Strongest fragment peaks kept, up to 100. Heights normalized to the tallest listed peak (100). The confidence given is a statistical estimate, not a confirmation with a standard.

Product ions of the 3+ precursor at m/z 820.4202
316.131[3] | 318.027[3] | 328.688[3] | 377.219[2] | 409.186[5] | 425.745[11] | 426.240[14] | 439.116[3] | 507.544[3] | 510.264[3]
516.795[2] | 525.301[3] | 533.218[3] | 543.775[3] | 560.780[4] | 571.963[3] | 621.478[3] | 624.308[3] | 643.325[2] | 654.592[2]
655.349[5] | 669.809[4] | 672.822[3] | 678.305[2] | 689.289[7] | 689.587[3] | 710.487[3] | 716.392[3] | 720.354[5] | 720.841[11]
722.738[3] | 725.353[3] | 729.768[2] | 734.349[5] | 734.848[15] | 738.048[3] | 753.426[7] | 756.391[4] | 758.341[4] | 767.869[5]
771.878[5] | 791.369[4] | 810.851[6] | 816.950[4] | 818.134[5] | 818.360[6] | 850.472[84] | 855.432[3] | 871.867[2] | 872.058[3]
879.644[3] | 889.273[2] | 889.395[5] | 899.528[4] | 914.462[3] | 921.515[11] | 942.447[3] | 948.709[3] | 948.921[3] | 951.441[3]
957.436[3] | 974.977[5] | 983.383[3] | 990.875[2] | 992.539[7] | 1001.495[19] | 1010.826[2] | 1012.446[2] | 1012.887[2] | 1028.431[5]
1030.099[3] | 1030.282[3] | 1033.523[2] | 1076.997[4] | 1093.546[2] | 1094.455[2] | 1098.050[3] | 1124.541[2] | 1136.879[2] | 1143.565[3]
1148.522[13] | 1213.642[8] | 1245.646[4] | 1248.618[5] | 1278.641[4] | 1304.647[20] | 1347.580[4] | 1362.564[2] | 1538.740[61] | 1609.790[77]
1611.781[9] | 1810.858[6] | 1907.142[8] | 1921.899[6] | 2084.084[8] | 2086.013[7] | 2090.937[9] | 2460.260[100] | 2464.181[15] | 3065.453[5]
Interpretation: [Gln->pyro-Glu]-QLRPEHFQEVGYAAPPSPPLSR (confidence 90%)
Mods: cyclisation to pyroglutamate on the N-terminus
Chemical formula: C112H167N31O32
Calculated mass: 2458.2393 Da
Error: -0.2 ppm
Share of listed intensity explained: 40%
Bond coverage: 8 of 21
Source protein: Extracellular matrix protein 1 (ECM1, Q16610)
Position in protein: 32-53
Organism: Homo sapiens
Precursor neutral mass: 2458.239 Da
Order not fixed by the main ion series: Q1-Q8, E9-V10, S17-R22
Peak identities:
328.688 y6++
753.426 y7 +P
377.219 y7++
850.472 y8 +P
425.745 y8++
921.515 y9 +A
992.539 y10 +A
510.264 b8++
624.308 b10++ +EV
1304.647 b11 +G
734.349 b12++ +Y
1538.740 b13 +A
1609.790 b14 +A
1001.495 b8-H2O
725.353 b12-H2O++

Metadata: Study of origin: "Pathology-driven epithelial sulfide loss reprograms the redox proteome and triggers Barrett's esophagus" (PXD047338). This sample is of Homo sapiens origin. Experimental condition: material: esophageal biopsy. The peptides come from proteins digested with trypsin. Run on timsTOF Pro 2.